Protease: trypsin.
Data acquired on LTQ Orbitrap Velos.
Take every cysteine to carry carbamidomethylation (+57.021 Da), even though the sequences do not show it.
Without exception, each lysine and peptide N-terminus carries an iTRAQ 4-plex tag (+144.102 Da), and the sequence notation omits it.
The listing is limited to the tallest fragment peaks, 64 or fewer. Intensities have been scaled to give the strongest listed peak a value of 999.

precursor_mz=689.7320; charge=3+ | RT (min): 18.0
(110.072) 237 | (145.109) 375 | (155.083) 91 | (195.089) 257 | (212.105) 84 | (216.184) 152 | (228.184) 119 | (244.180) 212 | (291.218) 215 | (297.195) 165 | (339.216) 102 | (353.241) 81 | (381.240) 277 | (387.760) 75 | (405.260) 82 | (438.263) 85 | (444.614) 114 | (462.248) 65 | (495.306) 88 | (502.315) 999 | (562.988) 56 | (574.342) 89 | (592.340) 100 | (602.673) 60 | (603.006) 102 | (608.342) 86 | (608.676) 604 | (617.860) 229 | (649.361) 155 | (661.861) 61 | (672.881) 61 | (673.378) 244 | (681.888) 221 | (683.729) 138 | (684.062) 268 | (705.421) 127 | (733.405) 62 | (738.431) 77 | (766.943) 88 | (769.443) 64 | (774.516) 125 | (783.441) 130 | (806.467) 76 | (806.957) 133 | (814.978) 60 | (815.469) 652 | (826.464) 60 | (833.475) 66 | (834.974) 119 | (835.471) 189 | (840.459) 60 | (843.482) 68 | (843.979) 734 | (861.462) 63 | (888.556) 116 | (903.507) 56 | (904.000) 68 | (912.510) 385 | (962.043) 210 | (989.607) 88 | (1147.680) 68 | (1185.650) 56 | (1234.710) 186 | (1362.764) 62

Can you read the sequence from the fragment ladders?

The precursor's neutral mass is 2066.174 Da, given m/z 689.7320 and charge 3+.

Reading the y ions from the C-terminus, with water plus a proton (19.018) as the start:
y1 291.218: +272.200 = K(+144.10)
y2 405.260: +114.042 = N
y3 502.315: +97.055 = P
y4 774.516: +272.201 = K(+144.10)
y5 888.556: +114.040 = N
y6 989.607: +101.051 = T
y8 1147.680: +158.073 = a gap that could be A + S, or G + T
y9 1234.710: +87.030 = S
y10 1362.764: +128.054 = Q
What remains between the final y ion and the whole peptide (MH+)? 704.42 = a gap, not read here

b series, read from the N-terminus, beginning at a proton (1.007):
b1 244.180: +243.173 = V with the terminal +144.10
b2 381.240: +137.060 = H
b3 438.263: +57.023 = G
b5 592.340: +154.077 = a gap that could be G + P
b6 705.421: +113.081 = L/I
b7 833.475: +128.054 = Q

Partial sequence: VHG<154.077>LQS<158.073>TNKPNK. L = Leu or Ile.

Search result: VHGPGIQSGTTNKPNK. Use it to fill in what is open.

The gap of 154.077 is PG, calculated 154.074.
The gap of 158.073 is GT, calculated 158.069.
Total: 2066.160 Da calculated, 2066.174 Da from the precursor.

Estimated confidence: very high
Assigned peaks: y3 at 502.32 | y14(2+) at 843.98 | y13(2+) at 815.47 | y15(3+) at 608.68 | y15(2+) at 912.51 | whole tag at 145.11 | b2 at 381.24 | precursor-NH3(3+) at 684.06 | int HG at 195.09 | y10-NH3(2+) at 673.38 | imm(H) at 110.07 | y9(2+) at 617.86 | y10(2+) at 681.89 | y1 at 291.22 | b1 at 244.18 | y14-NH3(2+) at 835.47 | y9 at 1234.71 | a1 at 216.18 | precursor-H2O(3+) at 683.73 | y13-NH3(2+) at 806.96 | b13(2+) at 783.44 | b6 at 705.42 | y4 at 774.52 | y14-H2O(2+) at 834.97 | y5 at 888.56 | b5 at 592.34 | int GP at 155.08 | y8(2+) at 574.34 | y12(2+) at 766.94 | y6 at 989.61 | y6(2+) at 495.31 | b3 at 438.26 | int PN at 212.11 | y2 at 405.26 | a2 at 353.24 | y11(2+) at 738.43 | y13-H2O(2+) at 806.47 | y4(2+) at 387.76 | y15-NH3(2+) at 904.00 | y8 at 1147.68 | b7 at 833.48 | y10 at 1362.76 | y10-H2O(2+) at 672.88 | y14(3+) at 562.99 | y15-H2O(2+) at 903.51